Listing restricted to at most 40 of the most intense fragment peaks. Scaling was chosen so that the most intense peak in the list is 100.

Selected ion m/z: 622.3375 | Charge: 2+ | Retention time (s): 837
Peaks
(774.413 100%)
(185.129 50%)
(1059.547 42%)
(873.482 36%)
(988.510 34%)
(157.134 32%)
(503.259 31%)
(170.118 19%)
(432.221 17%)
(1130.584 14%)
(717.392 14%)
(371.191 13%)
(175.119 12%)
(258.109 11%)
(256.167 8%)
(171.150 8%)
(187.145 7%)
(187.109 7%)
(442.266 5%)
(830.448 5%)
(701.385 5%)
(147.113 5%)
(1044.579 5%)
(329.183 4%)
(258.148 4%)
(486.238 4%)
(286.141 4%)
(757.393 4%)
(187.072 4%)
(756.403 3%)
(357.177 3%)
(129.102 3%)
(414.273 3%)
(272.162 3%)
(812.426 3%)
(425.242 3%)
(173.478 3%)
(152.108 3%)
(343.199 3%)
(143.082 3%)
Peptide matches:
- LAADVGK[hydroxyisobutyryl]AGAER: 0.90
Precursor mass error: +2.9 ppm
Matched intensity: 84%
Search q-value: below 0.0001
Source protein: ADP/ATP translocase 2 (Slc25a5, P51881)
Position in protein: 141-152
Organism: Mus musculus
Order not shown by the fragments: G9-E11
Assignments: {"143.082": "internal AA", "157.134": "a2", "175.119": "y1", "185.129": "b2", "187.072": "internal AD", "256.167": "b3", "258.109": "internal AAD", "272.162": "internal GK[hydroxyisobutyryl]", "286.141": "internal ADV", "343.199": "a4", "357.177": "internal AADV", "371.191": "b4", "432.221": "y4", "442.266": "internal VGK[hydroxyisobutyryl]A", "486.238": "y5-NH3", "503.259": "y5", "717.392": "y6", "756.403": "y7-H2O", "757.393": "y7-NH3", "774.413": "y7", "873.482": "y8", "988.510": "y9", "1059.547": "y10", "1130.584": "y11"}

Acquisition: Species of origin: Mus musculus. The proteins had been digested by trypsin. Mass spectrometer Q Exactive Plus, fragmentation HCD.